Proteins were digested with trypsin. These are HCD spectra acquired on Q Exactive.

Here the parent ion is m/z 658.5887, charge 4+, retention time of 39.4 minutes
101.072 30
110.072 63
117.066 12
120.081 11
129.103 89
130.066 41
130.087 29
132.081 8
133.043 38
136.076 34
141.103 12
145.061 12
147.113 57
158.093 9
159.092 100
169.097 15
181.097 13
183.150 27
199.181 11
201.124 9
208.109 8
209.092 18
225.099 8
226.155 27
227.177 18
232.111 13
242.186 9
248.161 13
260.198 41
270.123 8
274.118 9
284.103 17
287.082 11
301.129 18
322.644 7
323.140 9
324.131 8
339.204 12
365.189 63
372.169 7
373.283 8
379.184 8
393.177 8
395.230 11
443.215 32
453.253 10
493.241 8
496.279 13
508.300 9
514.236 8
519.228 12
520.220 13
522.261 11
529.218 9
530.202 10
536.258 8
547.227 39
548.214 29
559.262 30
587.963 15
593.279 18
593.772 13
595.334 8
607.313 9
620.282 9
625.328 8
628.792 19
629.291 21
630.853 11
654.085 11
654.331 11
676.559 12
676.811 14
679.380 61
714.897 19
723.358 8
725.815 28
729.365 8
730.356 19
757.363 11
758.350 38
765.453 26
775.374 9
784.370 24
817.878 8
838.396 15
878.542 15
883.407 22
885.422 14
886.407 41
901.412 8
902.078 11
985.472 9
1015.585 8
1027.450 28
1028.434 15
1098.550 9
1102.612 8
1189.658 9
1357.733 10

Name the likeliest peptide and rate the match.
QPDSHPIQWNAPASSHITQYILK
ID confidence: 0.99
Other candidates: none close

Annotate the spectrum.
101.07 = a1+ | 110.07 = imm(H) | 129.10 = y1-H2O+ | 130.09 = y1-NH3+ | 136.08 = imm(Y) | 141.10 = internal AP-CO | 147.11 = y1+ | 159.09 = imm(W) | 169.10 = internal AP | 199.18 = internal IL-CO | 208.11 = b2-H2O+ | 209.09 = b2-NH3+ | 225.10 = internal SH | 227.18 = internal IL | 242.19 = y2-H2O+ | 260.20 = y2+ | 274.12 = b5-H2O++ | 301.13 = internal WN | 322.64 = b6-H2O++ | 323.14 = b3-H2O+ | 339.20 = y8+++ | 372.17 = internal WNA | 373.28 = y3+ | 379.18 = b7-H2O++ | 393.18 = internal TQY | 443.22 = b8-H2O++ | 453.25 = y12+++ | 508.30 = y8++ | 536.26 = b9-H2O++ | 547.23 = b5-H2O+ | 548.21 = b5-NH3+ | 593.28 = b10-H2O++ | 593.77 = b10-NH3++ | 595.33 = y10++ | 628.79 = b11-H2O++ | 629.29 = b11-NH3++ | 630.85 = y11++ | 654.09 = precursor-H2O++++ | 654.33 = precursor-NH3++++ | 679.38 = y12++ | 714.90 = y13++ | 757.36 = b7-H2O+ | 758.35 = b7-NH3+ | 765.45 = y6+ | 775.37 = b7+ | 878.54 = y7+ | 885.42 = b8-H2O+ | 886.41 = b8-NH3+ | 1015.59 = y8+ | 1189.66 = y10+

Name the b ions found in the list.
b7.

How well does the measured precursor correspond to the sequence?
The calculated m/z is 658.5883, so the error is +0.6 ppm.